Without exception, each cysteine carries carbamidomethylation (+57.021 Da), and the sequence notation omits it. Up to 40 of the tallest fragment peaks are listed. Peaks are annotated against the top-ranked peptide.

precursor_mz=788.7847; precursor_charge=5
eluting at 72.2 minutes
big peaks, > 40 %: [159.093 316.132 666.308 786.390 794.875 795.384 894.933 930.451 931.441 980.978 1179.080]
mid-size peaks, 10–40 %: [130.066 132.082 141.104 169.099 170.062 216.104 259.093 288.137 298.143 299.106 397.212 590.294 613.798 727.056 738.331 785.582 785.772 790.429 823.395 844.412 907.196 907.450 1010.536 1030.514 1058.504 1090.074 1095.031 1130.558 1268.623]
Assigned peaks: 141.104 = internal-PA-CO, 159.093 = Imm-W, 169.099 = internal-PA, 259.093 = internal-EE, 288.137 = a2, 298.143 = internal-EPA, 316.132 = b2, 397.212 = internal-PAVE, 613.798 = b10++, 666.308 = y5, 738.331 = y13++, 786.390 = y22+++, 794.875 = y14++, 795.384 = y14++ isotope, 844.412 = y15++, 894.933 = y16++, 930.451 = y17++, 980.978 = y18++, 1030.514 = y19++, 1058.504 = b8, 1095.031 = y20++, 1130.558 = y21++, 1179.080 = y22++
Peptide candidates:
1) WEEELSRQPAVEEPAEVTATVLASRDDHGAPFSCR, highly likely, 90%
PTMs: only the fixed ones
Formula: C168H259N49O59S
Mass error: +9.6 ppm
Explained intensity: 71%
Protein: Intercellular adhesion molecule 3 (ICAM3, P32942)
Residues the ladder does not order: W1-E2, E3-Q8, P9-A10, V11-E13, A23-A30, P31-R35

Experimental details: The specimen is from Homo sapiens. Experimental condition: extract: whole proteome; method: triplex SILAC (light/medium/heavy), basic reversed-phase fractionation, Q Exactive; silac mix: light lenalidomide 1 uM, medium lenalidomide 10 uM, heavy DMSO; fraction: 02. The protein sample was treated with trypsin for digestion. Precursors were fragmented using HCD.